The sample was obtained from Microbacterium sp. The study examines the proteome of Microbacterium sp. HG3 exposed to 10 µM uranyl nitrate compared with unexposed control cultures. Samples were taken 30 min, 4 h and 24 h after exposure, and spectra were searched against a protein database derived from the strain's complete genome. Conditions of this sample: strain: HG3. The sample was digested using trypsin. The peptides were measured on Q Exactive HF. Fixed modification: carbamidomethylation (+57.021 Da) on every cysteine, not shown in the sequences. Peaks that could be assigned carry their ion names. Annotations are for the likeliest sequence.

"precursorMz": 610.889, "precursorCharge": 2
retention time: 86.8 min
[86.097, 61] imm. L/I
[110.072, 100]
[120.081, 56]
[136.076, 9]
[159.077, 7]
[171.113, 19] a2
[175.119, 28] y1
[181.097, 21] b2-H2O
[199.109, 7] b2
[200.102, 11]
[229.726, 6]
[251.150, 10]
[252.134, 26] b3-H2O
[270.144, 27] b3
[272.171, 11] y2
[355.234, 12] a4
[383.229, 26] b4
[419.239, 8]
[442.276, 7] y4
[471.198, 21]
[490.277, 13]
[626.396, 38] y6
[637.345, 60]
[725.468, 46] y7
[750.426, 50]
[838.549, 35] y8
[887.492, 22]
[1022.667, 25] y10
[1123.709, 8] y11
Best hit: PTALLVALAVPR
Confidence: 0.99
Modifications: none
Elemental formula: C57H101N15O14
Calculated mass: 1219.7652 Da
Share of listed intensity explained: 52%
Cleavages seen: 9 of 11
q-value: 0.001
From protein: Thiamine-monophosphate kinase (thiL, A0AAJ5SFX4)
Protein positions: 94-105